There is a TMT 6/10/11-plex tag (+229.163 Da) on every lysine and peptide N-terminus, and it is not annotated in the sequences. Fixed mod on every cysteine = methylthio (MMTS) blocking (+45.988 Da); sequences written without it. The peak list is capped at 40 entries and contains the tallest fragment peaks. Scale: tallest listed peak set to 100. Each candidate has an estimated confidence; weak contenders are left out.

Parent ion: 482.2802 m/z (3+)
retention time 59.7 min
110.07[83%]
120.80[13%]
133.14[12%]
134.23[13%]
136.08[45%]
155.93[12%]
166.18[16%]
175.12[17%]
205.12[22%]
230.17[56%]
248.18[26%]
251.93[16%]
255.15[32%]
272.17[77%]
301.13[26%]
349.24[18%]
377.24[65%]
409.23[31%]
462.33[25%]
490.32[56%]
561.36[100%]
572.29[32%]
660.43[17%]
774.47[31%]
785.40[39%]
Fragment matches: y1 = 175.12, y2 = 272.17, y3 = 409.23, y3(2+) = 205.12, y4 = 572.29, y7 = 785.40, b1 = 377.24, b2 = 490.32, b3 = 561.36, b4 = 660.43, b6 = 774.47, y2-NH3 = 255.15, a1 = 349.24, a2 = 462.33, YH internal = 301.13, H immonium = 110.07, Y immonium = 136.08, intact tag = 230.17
Candidate: FLAVGGVYHPR
Assignment confidence: 99%
Also possible: nothing close
Modified residues: only the fixed ones
Chemical formula: C66[13C]4H106N17[15N]O15
Calculated mass: 1443.8190 Da
Precursor mass error: -0.1 ppm
Intensity explained: 88%
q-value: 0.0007
Precursor neutral mass: 1443.819 Da
Peptide ends: one end was not made by the enzyme

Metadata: The sample derives from Oryctolagus cuniculus. Recorded for this sample: strain: New Zealand White; material: left ventricular myocardium; tmt channels: daunorubicin-treated and saline control, 3 animals each. The peptides result from digestion with trypsin. Instrument: Q Exactive; fragmentation: HCD.